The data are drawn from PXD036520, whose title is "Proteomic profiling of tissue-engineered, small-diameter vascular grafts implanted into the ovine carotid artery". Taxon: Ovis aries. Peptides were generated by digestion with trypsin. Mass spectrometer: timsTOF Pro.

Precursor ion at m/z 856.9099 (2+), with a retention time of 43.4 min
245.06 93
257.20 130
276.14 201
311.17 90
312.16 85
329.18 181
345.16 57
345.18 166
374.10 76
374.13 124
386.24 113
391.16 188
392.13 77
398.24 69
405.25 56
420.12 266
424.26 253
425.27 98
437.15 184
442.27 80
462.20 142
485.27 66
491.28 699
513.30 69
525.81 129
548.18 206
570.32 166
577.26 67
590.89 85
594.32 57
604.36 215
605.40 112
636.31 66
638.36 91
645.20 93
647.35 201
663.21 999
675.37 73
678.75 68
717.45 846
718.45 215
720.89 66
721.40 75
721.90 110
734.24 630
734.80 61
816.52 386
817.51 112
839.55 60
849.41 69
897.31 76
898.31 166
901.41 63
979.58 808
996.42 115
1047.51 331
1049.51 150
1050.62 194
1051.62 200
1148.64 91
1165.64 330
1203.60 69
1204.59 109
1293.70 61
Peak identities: 491.28 y4, 604.36 y5, 717.45 y6, 816.52 y7, 979.58 y8, 1050.62 y9, 525.81 y9(2+), 1165.64 y10, 1293.70 y11, 647.35 y11(2+), 720.89 y12(2+), 420.12 b3, 548.18 b4, 663.21 b5, 734.24 b6, 897.31 b7, 257.20 y2-H2O, 386.24 y3-H2O, 638.36 y11-H2O(2+), 645.20 b5-H2O, 245.06 a2, 392.13 a3, 276.14 int FQ, 345.18 int SEK, 391.16 int FQD, 462.20 int FQDA, 1051.62 y9+i
Potential peptides: {"C[Pyro-carbamidomethyl]EFQDAYVLLSEKK": "75%"}
Precursor neutral mass: 1711.805 Da